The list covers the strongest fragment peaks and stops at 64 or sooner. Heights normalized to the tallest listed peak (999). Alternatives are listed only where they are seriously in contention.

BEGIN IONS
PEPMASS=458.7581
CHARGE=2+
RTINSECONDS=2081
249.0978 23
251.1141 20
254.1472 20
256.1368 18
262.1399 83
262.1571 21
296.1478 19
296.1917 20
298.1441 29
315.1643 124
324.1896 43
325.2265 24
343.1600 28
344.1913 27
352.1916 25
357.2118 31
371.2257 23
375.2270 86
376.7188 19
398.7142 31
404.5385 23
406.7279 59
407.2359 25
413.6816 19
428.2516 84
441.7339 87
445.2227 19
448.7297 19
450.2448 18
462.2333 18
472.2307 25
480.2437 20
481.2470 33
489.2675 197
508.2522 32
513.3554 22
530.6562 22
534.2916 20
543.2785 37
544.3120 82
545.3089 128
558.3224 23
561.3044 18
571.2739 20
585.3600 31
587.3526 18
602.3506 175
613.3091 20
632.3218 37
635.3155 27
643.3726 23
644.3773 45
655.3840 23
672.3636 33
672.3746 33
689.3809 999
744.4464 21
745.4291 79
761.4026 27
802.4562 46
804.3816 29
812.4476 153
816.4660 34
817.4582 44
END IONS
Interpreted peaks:
y2 +DK: 262.14
y3 +I: 375.23
y4 +N: 489.27
y5 +L: 602.35
y6 +S: 689.38
y7 +I: 802.46
b3 +NIS: 315.16
b4 +L: 428.25
b6 +NI: 655.38
y3-H2O: 357.21
y6-NH3: 672.36
b3-NH3: 298.14
p-NH3++: 450.24
int NID: 343.16
Matches:
1) NISLNIDK, probability 0.99
Calculated mass: 915.5025 Da
Explained intensity: 53%
Bonds covered: 6 of 7
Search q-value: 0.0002
Protein: Glucose-6-phosphate isomerase (pgi, A0AA37KKW3)
Observed mass: 915.502 Da
Residues the ladder does not order: D7-K8

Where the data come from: The sample comes from Phocaeicola dorei CL02T00C15. Conditions of this sample: strain: CL02T00C15; medium: SAB+ broth. Digest: trypsin. Acquired on timsTOF Pro.